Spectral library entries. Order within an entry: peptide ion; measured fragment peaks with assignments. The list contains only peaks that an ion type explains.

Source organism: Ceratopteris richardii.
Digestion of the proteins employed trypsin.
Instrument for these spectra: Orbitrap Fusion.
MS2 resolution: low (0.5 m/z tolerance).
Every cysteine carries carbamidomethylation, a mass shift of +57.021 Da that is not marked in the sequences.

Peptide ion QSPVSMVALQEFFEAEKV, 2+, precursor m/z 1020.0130
482.17(30) b5-NH3+
701.38(26) a7+
729.54(26) b7+
782.49(36) b8-H2O+
783.55(44) b8-NH3+
869.59(29) y7+
896.49(56) b9-NH3+
912.76(74) y16++
998.28(80) y8+
999.37(28) y8+ iso1
1011.14(94) prec-H2O++
1126.64(34) y9+
1127.71(27) y9+ iso1
1239.64(30) y10+
1310.73(100) y11+
1311.91(42) y11+ iso1
1409.62(62) y12+
1540.69(24) y13+
1627.74(32) y14+
1628.88(30) y14+ iso1
1793.88(45) b16+
Confidence: 99%

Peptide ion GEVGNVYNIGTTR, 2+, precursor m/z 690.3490
377.26(12) y3+
434.24(25) y4+
435.08(6) y4+ iso1
440.11(7) b5-NH3+
539.22(52) b6-NH3+
540.15(6) b6-NH3+ iso1
547.25(18) y5+
597.40(46) y11++
661.38(28) y6+
662.28(13) y6+ iso1
681.05(55) prec-H2O++
702.33(7) b7-NH3+
824.45(100) y7+
825.47(30) y7+ iso1
923.42(20) y8+
929.47(16) b9-NH3+
930.45(5) b9-NH3+ iso1
946.49(20) b9+
947.37(5) b9+ iso1
986.42(8) b10-NH3+
987.50(6) b10-NH3+ iso1
1003.47(7) b10+
1037.54(9) y9+
1094.52(20) y10+
1095.43(9) y10+ iso1
Confidence: 99%

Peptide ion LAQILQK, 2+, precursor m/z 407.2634
129.17(3) y1-H2O+
147.13(4) y1+
157.17(13) a2+
185.16(27) b2+
258.19(5) y2-NH3+
275.23(8) y2+
313.16(11) b3+
315.44(15) y5++
388.38(15) y3+
426.26(8) b4+
501.32(25) y4+
502.34(6) y4+ iso1
539.41(12) b5+
540.45(4) b5+ iso1
612.38(7) y5-NH3+
613.47(3) y5-NH3+ iso1
629.43(100) y5+
630.38(33) y5+ iso1
667.33(12) b6+
668.44(4) b6+ iso1
700.49(17) y6+
701.42(6) y6+ iso1
Confidence: 99%

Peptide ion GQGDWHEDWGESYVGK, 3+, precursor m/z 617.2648
553.32(6) y5+
554.27(2) y5+ iso1
556.36(11) b9++
682.35(5) y6+
739.32(10) y7+
746.98(14) y12++
833.07(100) y14++
Confidence: 99%